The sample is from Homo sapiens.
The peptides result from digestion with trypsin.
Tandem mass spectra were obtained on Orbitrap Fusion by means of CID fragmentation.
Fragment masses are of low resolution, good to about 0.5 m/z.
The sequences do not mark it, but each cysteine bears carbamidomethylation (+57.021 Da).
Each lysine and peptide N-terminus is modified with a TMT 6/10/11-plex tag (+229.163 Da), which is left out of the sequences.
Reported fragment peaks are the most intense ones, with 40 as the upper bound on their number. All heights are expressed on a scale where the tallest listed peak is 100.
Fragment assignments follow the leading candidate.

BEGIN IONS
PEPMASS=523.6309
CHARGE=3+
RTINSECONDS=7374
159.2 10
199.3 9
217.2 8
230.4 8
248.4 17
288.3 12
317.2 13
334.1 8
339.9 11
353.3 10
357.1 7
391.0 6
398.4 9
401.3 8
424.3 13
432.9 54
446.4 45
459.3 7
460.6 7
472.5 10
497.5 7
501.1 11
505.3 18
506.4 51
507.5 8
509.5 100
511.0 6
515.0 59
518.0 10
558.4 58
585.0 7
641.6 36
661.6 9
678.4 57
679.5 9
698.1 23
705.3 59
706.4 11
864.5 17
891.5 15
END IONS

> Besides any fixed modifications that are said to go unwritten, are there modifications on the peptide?
Modifications to report: none.

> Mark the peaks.
288.3 (y2 +LR), 401.3 (y3 +L), 678.4 (y5 +YN), 339.9 (y5(2+)), 864.5 (y6 +W), 432.9 (y6(2+)), 506.4 (y7(2+) +F), 459.3 (b3 +GTA), 558.4 (b4 +V), 705.3 (b5 +F), 353.3 (b5(2+)), 891.5 (b6 +W), 446.4 (b6(2+)), 585.0 (b8(2+) +YN), 641.6 (b9(2+) +L), 698.1 (b10(2+) +L), 518.0 (p-H2O(3+)), 159.2 (imm W), 679.5 (y5 13C), 706.4 (b5 13C)

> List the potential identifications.
GTAVFWYNLLR
How sure: 99%

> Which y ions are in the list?
y2, y3, y5, y6 and y7.

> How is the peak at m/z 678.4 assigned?
For m/z 678.4, the assignment is y5: the last 5 residues (YNLLR), charge 1+.